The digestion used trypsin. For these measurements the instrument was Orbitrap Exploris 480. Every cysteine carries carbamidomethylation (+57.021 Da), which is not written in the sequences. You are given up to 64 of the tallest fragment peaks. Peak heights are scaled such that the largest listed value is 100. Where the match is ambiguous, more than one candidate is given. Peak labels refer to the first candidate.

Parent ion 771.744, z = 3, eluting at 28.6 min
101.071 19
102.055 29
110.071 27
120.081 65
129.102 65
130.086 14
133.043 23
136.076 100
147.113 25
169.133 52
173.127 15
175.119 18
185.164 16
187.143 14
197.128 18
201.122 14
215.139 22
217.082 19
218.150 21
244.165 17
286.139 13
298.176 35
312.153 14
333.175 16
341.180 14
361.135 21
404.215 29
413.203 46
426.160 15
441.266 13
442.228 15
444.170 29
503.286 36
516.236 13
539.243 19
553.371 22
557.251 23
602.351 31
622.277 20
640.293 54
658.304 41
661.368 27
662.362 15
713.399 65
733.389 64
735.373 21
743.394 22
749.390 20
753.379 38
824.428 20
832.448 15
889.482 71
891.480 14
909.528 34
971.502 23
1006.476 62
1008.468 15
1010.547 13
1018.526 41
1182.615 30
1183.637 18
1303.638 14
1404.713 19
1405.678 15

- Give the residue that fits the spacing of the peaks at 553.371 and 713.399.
  The step is 160.028; cysteine (C) with carbamidomethylation has residue mass 160.031 and matches it.

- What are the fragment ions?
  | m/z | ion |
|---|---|
| 102.055 | E immonium |
| 129.102 | y1-18 |
| 130.086 | y1-17 |
| 133.043 | C(cam) immonium |
| 147.113 | y1 |
| 201.122 | y2-17 |
| 218.150 | y2 |
| 286.139 | int. DGL |
| 298.176 | int. PVT |
| 333.175 | y3 |
| 404.215 | y4 |
| 413.203 | int. PVTD |
| 503.286 | y5 |
| 553.371 | b5 |
| 602.351 | y6 |
| 713.399 | b6 |
| 733.389 | y7 |
| 743.394 | y15-18^2 |
| 832.448 | y8 |
| 889.482 | y9 |
| 909.528 | b8 |
| 1018.526 | y10 |
| 1182.615 | b11 |
| 1303.638 | y13 |
| 1404.713 | y14 |

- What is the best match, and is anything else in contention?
  * KPLTICPVTDGLEGVMVVADAK	high

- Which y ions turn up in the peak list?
  y1, y2, y3, y4, y5, y6, y7, y8, y9, y10, y13 and y14.

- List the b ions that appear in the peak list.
  b5, b6, b8 and b11.

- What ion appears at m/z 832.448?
  m/z 832.448 is due to y8, that is, the last 8 residues (VMVVADAK), charge 1+.